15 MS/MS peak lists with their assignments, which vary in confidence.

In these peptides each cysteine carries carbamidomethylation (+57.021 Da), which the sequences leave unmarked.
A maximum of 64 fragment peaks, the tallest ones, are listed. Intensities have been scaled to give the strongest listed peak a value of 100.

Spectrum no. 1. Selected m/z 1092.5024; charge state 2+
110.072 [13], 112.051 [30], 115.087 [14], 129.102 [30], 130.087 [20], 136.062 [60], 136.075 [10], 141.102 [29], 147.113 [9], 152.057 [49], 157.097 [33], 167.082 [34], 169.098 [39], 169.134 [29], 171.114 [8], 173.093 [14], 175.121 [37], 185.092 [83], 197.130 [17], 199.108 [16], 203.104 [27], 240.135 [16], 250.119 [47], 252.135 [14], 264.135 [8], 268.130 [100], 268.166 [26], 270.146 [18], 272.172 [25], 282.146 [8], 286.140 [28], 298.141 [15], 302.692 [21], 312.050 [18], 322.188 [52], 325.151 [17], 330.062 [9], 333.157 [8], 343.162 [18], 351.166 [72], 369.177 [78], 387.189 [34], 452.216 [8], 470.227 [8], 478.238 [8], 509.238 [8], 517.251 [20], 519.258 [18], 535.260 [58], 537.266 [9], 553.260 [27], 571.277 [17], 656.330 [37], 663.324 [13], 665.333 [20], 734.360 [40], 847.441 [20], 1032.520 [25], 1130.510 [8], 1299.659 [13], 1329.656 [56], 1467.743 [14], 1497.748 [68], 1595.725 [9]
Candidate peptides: {"TTPSTTPAPAEGQIAQGSS[Phospho]FR": "likely", "TTPSTTPAPAEGQIAQGS[Phospho]SFR": "long shot"}
Assignments (best match): y1 = 175.121, b2-H2O = 185.092, b2 = 203.104, internal APA = 240.135, internal TPA-H2O = 252.135, internal TPS-H2O = 268.130, internal TPA = 270.146, b3-H2O = 282.146, internal TPS = 286.140, internal PAE = 298.141, y2 = 322.188, b4-H2O = 369.177, b4 = 387.189, b5-H2O = 470.227, y4-H3PO4 = 478.238, y5-H3PO4 = 535.260, b6-H2O = 571.277, y6-H3PO4 = 663.324, y13-H3PO4^2 = 665.333, y7-H3PO4 = 734.360, y8-H3PO4 = 847.441, y10-H3PO4 = 1032.520, y10 = 1130.510, y13-H3PO4 = 1329.656, y15-H3PO4 = 1497.748, y15 = 1595.725

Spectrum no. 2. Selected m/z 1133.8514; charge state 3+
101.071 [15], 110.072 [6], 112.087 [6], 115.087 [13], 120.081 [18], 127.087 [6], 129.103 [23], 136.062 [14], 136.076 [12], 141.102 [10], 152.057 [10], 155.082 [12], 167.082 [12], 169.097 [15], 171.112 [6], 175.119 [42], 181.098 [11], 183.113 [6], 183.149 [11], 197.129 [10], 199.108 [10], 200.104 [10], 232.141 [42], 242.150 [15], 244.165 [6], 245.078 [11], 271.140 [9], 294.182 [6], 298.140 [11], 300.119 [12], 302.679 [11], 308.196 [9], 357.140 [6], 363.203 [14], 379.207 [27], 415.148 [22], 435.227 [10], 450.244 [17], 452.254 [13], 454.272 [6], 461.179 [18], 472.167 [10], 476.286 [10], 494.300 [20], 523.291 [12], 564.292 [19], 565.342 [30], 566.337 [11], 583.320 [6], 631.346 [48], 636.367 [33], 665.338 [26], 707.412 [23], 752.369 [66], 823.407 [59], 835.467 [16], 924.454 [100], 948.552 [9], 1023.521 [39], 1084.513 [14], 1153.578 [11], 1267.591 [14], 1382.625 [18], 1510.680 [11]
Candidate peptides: no peptide assigned

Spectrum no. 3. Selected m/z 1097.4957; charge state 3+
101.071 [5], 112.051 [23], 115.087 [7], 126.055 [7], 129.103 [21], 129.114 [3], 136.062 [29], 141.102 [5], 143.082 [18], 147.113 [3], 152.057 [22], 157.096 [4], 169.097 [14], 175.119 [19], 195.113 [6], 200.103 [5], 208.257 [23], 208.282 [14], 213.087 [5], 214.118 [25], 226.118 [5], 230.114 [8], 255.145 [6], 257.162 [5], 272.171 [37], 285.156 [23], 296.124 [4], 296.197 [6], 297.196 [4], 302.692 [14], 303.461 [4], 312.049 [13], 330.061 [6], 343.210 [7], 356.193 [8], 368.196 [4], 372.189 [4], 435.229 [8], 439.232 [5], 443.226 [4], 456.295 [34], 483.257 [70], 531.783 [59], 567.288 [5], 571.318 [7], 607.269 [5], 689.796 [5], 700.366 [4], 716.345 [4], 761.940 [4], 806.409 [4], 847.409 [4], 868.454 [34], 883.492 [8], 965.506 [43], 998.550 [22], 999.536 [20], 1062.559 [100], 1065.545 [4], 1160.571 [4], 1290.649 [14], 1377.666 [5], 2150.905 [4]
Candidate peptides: no peptide assigned

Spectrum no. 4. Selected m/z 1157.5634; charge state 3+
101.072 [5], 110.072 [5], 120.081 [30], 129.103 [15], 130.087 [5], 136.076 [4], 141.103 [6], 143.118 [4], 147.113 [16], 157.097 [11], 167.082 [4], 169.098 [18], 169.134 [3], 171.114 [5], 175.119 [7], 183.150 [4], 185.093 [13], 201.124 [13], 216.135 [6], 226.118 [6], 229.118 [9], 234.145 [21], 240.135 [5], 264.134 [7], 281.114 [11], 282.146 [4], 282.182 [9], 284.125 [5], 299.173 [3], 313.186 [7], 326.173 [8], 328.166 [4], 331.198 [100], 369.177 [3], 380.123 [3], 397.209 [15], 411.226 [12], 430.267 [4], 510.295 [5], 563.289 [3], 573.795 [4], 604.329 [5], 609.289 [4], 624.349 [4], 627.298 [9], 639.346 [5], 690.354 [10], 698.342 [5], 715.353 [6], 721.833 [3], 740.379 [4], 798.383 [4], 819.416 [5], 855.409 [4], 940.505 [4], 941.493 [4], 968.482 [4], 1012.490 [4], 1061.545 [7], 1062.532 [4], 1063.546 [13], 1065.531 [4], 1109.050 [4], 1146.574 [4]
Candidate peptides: unassigned

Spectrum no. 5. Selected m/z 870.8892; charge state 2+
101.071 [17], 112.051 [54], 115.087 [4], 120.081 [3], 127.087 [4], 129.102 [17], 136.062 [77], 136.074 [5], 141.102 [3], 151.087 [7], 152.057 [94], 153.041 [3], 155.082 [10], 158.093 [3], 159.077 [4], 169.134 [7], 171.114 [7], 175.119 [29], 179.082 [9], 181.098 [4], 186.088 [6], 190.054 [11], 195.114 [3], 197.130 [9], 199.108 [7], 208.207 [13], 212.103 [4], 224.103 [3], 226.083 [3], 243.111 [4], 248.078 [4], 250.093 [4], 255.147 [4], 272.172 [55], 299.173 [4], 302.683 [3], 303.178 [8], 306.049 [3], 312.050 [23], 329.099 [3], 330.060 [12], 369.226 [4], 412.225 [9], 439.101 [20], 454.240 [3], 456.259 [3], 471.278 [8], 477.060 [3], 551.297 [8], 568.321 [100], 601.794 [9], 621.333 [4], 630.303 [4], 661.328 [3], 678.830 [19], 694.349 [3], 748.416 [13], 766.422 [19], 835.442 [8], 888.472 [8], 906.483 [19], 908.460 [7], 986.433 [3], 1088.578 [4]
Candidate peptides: {"LGQGTS[Phospho]IAS[Phospho]PTPPAQR": "toss-up", "LGQGT[Phospho]SIAS[Phospho]PTPPAQR": "toss-up"}
Assignments (best match): Imm-Q = 101.071, y1-NH3 = 158.093, b2 = 171.114, y1 = 175.119, internal GQG = 243.111, b3 = 299.173, y2 = 303.178, y4-NH3 = 454.240, y5-NH3 = 551.297, y5 = 568.321, y7-H2O = 748.416, y7 = 766.422, y8-H3PO4 = 835.442, y9-H3PO4 = 906.483

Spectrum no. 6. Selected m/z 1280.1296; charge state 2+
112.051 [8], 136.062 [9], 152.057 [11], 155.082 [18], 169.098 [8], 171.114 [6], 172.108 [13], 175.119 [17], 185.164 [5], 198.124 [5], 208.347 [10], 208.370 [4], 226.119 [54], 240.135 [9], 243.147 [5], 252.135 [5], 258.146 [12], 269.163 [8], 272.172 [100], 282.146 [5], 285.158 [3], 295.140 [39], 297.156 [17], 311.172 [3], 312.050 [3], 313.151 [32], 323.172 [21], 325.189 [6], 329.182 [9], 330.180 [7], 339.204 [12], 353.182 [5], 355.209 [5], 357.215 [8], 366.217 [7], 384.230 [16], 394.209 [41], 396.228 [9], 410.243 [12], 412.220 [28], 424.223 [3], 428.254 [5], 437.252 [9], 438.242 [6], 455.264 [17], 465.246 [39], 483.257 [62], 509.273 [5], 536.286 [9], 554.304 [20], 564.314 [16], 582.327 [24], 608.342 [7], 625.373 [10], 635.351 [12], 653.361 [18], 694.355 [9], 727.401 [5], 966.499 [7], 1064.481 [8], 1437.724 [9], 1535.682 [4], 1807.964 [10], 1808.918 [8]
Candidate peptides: none found

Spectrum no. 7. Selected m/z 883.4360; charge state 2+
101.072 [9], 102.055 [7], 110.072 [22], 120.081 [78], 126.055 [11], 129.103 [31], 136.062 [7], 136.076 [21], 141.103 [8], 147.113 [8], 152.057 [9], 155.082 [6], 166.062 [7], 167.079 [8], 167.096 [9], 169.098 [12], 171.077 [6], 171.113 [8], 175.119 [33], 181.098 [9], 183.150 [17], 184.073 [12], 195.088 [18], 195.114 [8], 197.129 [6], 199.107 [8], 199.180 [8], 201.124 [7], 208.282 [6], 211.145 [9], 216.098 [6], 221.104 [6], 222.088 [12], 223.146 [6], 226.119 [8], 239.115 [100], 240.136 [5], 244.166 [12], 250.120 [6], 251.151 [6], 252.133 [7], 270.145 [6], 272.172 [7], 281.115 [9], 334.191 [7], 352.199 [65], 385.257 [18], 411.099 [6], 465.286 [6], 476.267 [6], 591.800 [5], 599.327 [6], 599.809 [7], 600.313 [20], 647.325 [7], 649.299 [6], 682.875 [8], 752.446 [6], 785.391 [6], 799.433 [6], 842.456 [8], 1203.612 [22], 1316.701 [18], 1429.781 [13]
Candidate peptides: none found

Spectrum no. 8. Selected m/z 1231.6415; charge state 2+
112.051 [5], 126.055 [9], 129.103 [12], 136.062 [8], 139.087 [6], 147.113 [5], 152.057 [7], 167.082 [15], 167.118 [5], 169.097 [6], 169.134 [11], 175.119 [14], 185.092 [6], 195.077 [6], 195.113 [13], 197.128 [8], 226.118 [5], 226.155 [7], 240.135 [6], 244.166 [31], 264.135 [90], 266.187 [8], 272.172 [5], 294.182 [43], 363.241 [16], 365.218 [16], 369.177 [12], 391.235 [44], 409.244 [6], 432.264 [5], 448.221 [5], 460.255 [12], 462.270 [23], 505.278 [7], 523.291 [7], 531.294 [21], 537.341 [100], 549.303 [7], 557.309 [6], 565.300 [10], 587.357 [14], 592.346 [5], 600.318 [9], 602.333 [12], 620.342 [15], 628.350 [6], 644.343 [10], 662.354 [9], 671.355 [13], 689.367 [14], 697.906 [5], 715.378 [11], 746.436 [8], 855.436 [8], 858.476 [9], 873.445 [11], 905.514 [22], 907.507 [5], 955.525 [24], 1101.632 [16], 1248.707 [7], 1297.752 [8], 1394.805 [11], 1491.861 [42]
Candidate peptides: {"S[Phospho]PSPPPVASAPPPVPVPAAEPPVPK": "toss-up", "SPSPPPVAS[Phospho]APPPVPVPAAEPPVPK": "toss-up"}
Assignments (best match): y1-H2O = 129.103, y1 = 147.113, b2-H3PO4 = 167.082, y2-H2O = 226.155, internal PAA = 240.135, y2 = 244.166, internal PPV = 294.182, internal PPVA = 365.218, internal PAAE = 369.177, internal PPPV = 391.235, b5-H3PO4 = 448.221, internal PPPVA = 462.270, internal PPVASA = 523.291, y5 = 537.341, internal PPPVAS = 549.303, internal PVPAAE = 565.300, internal PPPVPV = 587.357, y12-NH3^2 = 592.346, b7-H3PO4 = 644.343, y14^2 = 697.906, b8-H3PO4 = 715.378, y15^2 = 746.436, b10-H3PO4 = 873.445, y9 = 905.514, y11 = 1101.632, y13 = 1297.752, y14 = 1394.805, y15 = 1491.861

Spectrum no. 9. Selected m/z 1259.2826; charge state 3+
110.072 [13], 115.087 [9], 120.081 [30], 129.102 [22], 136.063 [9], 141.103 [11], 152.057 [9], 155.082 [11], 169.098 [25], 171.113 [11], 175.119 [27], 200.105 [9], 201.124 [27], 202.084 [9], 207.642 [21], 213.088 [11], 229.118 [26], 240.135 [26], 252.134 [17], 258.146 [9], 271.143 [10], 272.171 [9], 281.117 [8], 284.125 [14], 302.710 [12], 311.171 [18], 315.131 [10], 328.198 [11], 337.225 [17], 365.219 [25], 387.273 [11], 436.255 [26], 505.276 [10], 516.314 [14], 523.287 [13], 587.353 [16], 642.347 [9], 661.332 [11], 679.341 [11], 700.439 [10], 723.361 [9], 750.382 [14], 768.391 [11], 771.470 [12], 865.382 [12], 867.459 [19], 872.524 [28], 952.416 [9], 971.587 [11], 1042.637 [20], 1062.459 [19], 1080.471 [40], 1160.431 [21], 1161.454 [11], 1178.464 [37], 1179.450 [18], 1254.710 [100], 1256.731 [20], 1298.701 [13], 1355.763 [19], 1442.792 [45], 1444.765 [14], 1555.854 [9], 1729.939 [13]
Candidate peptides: unknown

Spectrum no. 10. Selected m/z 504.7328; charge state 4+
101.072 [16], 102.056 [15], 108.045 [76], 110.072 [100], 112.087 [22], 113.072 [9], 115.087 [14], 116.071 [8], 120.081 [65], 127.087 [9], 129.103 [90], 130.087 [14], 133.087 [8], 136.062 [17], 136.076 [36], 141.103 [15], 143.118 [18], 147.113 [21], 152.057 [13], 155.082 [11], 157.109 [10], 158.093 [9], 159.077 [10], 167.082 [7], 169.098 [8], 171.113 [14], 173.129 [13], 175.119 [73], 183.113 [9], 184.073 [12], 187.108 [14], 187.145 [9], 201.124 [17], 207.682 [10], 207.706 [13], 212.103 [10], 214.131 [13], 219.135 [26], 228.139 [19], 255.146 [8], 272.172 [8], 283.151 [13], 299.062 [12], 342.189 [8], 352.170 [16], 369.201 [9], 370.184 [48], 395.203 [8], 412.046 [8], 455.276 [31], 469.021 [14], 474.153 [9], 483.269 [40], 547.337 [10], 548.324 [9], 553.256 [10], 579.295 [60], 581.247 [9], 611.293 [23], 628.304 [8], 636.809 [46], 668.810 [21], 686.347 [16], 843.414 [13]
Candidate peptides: no confident match

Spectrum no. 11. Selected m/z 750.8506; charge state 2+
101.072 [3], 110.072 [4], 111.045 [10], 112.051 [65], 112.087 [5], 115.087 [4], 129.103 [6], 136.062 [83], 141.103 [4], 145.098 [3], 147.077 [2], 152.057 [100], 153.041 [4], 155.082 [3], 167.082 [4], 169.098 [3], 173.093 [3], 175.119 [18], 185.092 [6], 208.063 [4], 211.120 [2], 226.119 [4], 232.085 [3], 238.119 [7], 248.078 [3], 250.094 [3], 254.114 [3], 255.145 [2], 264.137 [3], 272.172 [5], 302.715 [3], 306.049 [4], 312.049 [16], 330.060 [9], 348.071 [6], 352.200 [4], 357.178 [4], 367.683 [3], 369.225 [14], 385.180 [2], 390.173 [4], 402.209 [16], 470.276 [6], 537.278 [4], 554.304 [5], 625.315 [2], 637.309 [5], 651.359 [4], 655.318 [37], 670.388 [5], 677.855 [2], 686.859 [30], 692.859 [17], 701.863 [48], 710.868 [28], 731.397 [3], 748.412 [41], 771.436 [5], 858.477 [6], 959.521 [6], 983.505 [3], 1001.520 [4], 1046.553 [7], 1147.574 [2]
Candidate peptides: {"ATT[Phospho]TSTSTTVTPPR": "toss-up", "ATTT[Phospho]STSTTVTPPR": "long shot", "AT[Phospho]TTSTSTTVTPPR": "long shot"}
Assignments (best match): Imm-R-NH3 = 112.087, a2 = 145.098, b2-H2O = 155.082, b2 = 173.093, y1 = 175.119, y2-NH3 = 255.145, y2 = 272.172, y3-NH3 = 352.200, b4-H3PO4 = 357.178, y3 = 369.225, y4 = 470.276, y6 = 670.388, p-H3PO4^2 = 701.863, y7 = 771.436, y8 = 858.477, y9 = 959.521, y10 = 1046.553

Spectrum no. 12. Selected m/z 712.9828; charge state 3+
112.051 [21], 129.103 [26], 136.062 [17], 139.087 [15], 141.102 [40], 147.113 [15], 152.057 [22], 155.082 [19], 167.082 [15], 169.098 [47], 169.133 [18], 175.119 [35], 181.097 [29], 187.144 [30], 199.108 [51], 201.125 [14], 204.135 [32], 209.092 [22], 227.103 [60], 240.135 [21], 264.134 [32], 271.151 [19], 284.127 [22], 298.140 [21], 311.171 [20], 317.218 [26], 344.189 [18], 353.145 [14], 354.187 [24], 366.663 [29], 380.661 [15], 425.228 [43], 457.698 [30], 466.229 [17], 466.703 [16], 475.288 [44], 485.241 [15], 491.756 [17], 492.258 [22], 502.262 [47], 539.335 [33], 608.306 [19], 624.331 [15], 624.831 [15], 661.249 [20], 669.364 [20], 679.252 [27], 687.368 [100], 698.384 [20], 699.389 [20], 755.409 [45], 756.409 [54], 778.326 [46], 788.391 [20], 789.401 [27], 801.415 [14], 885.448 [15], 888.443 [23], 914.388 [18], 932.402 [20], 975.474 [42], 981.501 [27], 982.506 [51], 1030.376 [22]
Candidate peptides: no peptide assigned

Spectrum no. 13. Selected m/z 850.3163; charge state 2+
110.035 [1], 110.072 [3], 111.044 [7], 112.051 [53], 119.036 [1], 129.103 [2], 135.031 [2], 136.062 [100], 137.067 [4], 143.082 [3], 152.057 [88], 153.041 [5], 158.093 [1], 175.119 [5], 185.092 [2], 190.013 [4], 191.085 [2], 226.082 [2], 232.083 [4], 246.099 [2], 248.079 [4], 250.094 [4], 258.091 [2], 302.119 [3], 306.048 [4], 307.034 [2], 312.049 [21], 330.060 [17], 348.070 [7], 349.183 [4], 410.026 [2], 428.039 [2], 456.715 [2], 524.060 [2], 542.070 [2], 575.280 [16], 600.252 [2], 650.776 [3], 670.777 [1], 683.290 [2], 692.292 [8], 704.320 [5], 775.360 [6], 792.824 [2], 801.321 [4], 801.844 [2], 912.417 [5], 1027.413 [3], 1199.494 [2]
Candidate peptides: {"SMT[Phospho]TGDDHAEPESSR": "likely", "S[Phospho]MTTGDDHAEPESSR": "long shot"}
Assignments (best match): Imm-H = 110.072, y1-NH3 = 158.093, y1 = 175.119, a2 = 191.085, b3-H3PO4 = 302.119, y3 = 349.183, y8^2 = 456.715, y5 = 575.280, y11^2 = 600.252, y12^2 = 650.776, y13-H3PO4^2 = 692.292, y6 = 704.320, y7 = 775.360, p-H3PO4^2 = 801.321, y8 = 912.417, y11 = 1199.494

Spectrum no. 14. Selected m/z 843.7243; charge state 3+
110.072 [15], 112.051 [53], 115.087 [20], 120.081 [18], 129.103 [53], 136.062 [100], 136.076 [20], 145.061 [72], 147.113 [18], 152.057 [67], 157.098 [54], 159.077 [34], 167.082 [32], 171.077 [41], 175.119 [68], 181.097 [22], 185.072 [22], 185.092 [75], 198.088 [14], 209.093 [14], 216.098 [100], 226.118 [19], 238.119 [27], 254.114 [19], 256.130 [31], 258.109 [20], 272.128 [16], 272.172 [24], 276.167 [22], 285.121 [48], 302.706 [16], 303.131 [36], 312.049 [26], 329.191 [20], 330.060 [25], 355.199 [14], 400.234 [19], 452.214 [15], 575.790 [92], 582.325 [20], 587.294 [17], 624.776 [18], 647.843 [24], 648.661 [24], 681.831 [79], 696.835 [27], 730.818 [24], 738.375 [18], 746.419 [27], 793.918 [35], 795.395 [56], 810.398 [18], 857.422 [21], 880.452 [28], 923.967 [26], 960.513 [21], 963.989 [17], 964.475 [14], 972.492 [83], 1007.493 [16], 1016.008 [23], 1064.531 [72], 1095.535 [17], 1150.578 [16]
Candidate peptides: unidentified

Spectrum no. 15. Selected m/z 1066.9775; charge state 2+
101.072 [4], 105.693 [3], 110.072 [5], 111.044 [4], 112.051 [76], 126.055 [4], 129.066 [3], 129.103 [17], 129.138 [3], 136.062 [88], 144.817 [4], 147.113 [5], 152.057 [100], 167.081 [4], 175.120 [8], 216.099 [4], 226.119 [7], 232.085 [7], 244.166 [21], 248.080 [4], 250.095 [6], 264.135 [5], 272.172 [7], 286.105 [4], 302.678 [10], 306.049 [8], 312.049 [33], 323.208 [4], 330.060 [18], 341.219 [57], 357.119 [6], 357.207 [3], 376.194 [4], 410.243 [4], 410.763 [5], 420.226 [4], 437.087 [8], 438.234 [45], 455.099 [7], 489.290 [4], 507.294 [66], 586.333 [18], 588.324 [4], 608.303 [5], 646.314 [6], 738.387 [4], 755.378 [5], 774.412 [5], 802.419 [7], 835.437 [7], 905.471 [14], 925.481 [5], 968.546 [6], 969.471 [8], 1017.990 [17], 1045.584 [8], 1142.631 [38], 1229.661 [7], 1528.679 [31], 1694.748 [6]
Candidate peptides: not identified

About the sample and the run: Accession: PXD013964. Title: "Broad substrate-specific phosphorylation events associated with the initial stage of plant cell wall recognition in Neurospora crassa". The sample originates from Neurospora crassa. Spectra from Q Exactive.